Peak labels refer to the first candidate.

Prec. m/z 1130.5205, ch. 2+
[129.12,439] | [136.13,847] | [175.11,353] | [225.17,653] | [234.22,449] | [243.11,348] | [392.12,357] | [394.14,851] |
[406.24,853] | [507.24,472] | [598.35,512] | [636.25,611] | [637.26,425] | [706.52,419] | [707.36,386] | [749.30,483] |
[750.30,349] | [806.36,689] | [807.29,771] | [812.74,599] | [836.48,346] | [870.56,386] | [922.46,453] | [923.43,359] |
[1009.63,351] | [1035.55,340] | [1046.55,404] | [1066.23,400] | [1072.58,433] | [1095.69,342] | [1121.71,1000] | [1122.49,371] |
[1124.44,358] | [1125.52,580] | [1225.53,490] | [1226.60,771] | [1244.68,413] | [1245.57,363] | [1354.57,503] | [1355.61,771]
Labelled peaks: -
Proposed peptide: no confident match
Neutral mass: 2259.026 Da

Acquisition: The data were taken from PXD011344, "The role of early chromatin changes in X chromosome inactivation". Sample organism: Mus musculus. The sample: strain: TX1072 female embryonic stem cell line or derived clone; material: embryonic stem cell nuclear extract; extract: anti-FLAG immunoprecipitation, on-bead digest. The sample was digested using trypsin. MS/MS on Orbitrap Fusion, fragmentation by HCD. MS2 resolution: low (0.5 m/z tolerance).